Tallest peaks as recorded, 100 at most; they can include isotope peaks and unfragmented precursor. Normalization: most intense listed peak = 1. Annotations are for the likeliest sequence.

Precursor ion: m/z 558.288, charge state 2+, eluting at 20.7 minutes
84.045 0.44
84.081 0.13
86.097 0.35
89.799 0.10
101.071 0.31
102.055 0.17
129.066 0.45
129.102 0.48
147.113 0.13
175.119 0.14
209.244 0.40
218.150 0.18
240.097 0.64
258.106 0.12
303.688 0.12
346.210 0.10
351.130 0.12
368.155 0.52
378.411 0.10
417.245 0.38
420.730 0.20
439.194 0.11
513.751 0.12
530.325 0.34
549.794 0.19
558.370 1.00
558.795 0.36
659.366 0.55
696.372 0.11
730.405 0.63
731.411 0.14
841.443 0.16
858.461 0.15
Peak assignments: 84.045 Imm-E-H2O, 84.081 Imm-K-NH3, 86.097 Imm-L/I, 101.071 Imm-Q, 102.055 a1+, 129.102 y1-H2O+, 147.113 y1+, 218.150 y2+, 240.097 b2-H2O+, 258.106 b2+, 346.210 y3+, 368.155 b3-H2O+, 417.245 y4+, 420.730 y8-H2O++, 439.194 b4-H2O+, 530.325 y5+, 659.366 y6+, 730.405 y7+, 731.411 y7+ 13C, 841.443 y8-NH3+, 858.461 y8+
Possible identities:
1. EQQAELAQAK [almost certain, 99%]
Modifications: none
Calculated mass: 1114.5619 Da
Share of listed intensity explained: 66%
Bond coverage: 8 of 9
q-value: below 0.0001

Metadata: organism=Burkholderia sp. H5.7(2011). The sample: strain: SRS-46; genome: SAMN08567954; material: cells; treatment: uranyl nitrate; dose: 1000 µM uranium; time: 1 day; medium: 4 M medium with 0.04% yeast extract. The protease used was trypsin. Mass spectrometer: Q Exactive.